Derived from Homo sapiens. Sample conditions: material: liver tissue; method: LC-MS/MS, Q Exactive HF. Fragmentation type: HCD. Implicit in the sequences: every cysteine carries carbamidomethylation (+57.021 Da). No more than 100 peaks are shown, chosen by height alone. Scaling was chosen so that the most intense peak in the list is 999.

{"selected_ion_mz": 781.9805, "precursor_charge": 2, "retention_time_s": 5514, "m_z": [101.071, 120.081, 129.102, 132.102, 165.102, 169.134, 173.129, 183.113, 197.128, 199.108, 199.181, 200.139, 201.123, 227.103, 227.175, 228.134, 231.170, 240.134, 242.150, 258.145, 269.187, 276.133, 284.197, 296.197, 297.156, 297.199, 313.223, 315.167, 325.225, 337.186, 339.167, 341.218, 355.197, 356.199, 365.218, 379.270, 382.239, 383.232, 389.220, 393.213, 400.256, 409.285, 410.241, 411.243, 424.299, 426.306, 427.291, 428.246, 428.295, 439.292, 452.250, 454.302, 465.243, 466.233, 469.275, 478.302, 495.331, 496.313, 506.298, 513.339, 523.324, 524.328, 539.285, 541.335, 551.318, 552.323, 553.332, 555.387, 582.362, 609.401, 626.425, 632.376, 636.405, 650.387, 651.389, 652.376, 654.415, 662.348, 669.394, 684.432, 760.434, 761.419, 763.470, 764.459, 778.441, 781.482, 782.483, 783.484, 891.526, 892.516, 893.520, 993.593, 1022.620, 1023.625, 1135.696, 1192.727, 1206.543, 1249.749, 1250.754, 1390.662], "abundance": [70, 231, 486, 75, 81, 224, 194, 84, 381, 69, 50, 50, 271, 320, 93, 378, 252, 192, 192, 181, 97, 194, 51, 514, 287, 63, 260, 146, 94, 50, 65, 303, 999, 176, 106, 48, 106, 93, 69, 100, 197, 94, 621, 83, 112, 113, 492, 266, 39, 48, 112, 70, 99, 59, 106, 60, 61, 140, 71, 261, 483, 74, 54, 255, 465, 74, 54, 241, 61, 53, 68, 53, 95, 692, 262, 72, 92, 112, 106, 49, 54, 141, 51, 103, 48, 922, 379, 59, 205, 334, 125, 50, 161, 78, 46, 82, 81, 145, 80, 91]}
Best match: LSLGGLLQPEKPVVL - almost certain
Modified residues: none
Elemental formula: C73H127N17O20
Calculated monoisotopic mass: 1561.9443 Da
Precursor mass error: +1.4 ppm
Share of listed intensity explained: 60%
Bond coverage: 11 of 14
Observed mass: 1561.946 Da
Residues whose order the peaks leave open: L1-S2, Q8-P9, P12-V13
Ion assignments: 355.197 [internal PEK], 650.387 [internal PEKPVV], 410.241 [b5-H2O], 296.197 [b3-H2O], 427.291 [y4], 523.324 [b6-H2O], 551.318 [internal PEKPV], 228.134 [internal LGG], 892.516 [y8-NH3], 341.218 [internal LGGL], 201.123 [b2], 428.246 [b5], 651.389 [internal PEKPVV M+1], 513.339 [a6], 541.335 [b6], 231.170 [y2], 555.387 [y5], 891.526 [y8-H2O], 400.256 [a5], 173.129 [a2], 240.134 [internal SLG-H2O], 258.145 [internal SLG], 356.199 [internal PEK M+1], 1022.620 [y9], 315.167 [internal SLGG], 1249.749 [y12], 893.520 [y8-NH3 M+1], 452.250 [internal PEKP], 382.239 [y7-H2O^2], 764.459 [b8-H2O], 636.405 [b7-H2O], 325.225 [internal KPV], 654.415 [b7], 183.113 [b2-H2O], 411.243 [b5-H2O M+1], 1192.727 [y11], 1250.754 [y12 M+1], 1023.625 [y9 M+1], 132.102 [y1], 524.328 [b6-H2O M+1], 552.323 [internal PEKPV M+1], 101.071 [immonium Q], 626.425 [a7], 297.199 [b3-H2O M+1], 763.470 [y7-H2O], 284.197 [internal GLL], 337.186 [internal PEK-H2O], 684.432 [y6], 1135.696 [y10], 428.295 [y4 M+1]